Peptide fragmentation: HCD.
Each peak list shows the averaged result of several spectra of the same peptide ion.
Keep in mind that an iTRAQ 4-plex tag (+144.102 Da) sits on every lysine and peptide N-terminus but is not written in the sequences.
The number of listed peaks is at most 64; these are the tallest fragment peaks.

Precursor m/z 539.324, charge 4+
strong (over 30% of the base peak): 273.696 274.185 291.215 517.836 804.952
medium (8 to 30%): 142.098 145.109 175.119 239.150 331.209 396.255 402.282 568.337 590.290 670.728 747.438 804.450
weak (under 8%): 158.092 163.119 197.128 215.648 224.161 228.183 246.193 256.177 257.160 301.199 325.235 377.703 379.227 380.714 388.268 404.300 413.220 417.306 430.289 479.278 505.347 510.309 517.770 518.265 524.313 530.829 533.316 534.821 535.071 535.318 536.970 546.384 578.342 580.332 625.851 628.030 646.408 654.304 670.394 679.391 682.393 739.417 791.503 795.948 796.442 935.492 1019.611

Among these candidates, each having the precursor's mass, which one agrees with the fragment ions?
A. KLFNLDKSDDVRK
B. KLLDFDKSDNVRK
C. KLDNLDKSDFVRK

Choice A, KLFNLDKSDDVRK. Matched fragment ions of the b and y series: 19 for A, 7 for B and 7 for C.

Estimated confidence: 99%
Matched peaks: y1 = 291.215; y2 2+ = 224.161; y3 = 546.384; y3 2+ = 273.696; y4 2+ = 331.209; y7 2+ = 568.337; y7 3+ = 379.227; y8 2+ = 625.851; y9 2+ = 682.393; y10 2+ = 739.417; b1 = 417.306; b4 = 791.503; b4 2+ = 396.255; b6 = 1019.611; b6 2+ = 510.309; b7 2+ = 646.408; b9 2+ = 747.438; b10 2+ = 804.952; b10 3+ = 536.970; y1-NH3 = 274.185; y2-NH3 = 430.289; y2-NH3 2+ = 215.648; b10-H2O 2+ = 795.948; b10-NH3 2+ = 796.442; parent-H2O 4+ = 534.821; parent-NH3 4+ = 535.071; int. VR-CO = 228.183; int. VR = 256.177; int. DKSD = 590.290; cleaved tag = 145.109; parent-NH3 4+ 13C = 535.318